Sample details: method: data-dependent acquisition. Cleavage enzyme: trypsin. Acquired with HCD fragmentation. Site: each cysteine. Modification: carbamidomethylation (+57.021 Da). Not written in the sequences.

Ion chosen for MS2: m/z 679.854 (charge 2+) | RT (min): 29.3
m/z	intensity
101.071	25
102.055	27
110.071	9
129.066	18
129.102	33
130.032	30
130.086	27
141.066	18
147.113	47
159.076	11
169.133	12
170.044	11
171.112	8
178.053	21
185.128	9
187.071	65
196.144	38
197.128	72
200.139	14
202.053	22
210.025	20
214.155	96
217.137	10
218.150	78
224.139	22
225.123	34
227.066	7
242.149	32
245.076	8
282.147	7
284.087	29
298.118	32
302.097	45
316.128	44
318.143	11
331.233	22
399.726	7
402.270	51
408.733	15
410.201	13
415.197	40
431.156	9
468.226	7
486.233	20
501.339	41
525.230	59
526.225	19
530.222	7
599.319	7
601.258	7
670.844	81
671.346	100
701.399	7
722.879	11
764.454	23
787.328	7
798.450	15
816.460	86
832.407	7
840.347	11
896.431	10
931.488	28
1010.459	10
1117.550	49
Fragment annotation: 147.113 y(1) +K; 218.150 y(2) +A; 331.233 y(3) +I; 402.270 y(4) +A; 501.339 y(5) +V; 816.460 y(7) +PW[Dioxidation]; 408.733 y(7)²⁺; 931.488 y(8) +D; 1117.550 y(10) +GE; 242.149 b(2) +QL; 129.102 y(1)-H2O; 130.086 y(1)-NH3; 200.139 y(2)-H2O; 224.139 b(2)-H2O; 225.123 b(2)-NH3; 282.147 b(3)-NH3; 410.201 b(4)-H2O; 525.230 b(5)-H2O; 840.347 b(7)-H2O; 1010.459 b(9)-H2O; 101.071 a(1); 214.155 a(2); 670.844 precursor-H2O²⁺; 159.076 internal-GE-CO; 171.112 internal-LG; 185.128 internal-AI; 187.071 internal-GE; 227.066 internal-ED-H2O; 245.076 internal-ED; 284.087 internal-GED-H2O; 302.097 internal-GED; 316.128 internal-PW[Dioxidation]; 318.143 internal-W[Dioxidation]V; 415.197 internal-PW[Dioxidation]V; 431.156 internal-DPW[Dioxidation]; 486.233 internal-PW[Dioxidation]VA; 530.222 internal-DPW[Dioxidation]V; 599.319 internal-PW[Dioxidation]VAI; 102.055 imm(E); 671.346 precursor-H2O²⁺ iso1
Call: QLGEDPW[Dioxidation]VAIAK, probability 90%
Stretches of unproven order: Q1-L2, G3-E4, P6-W7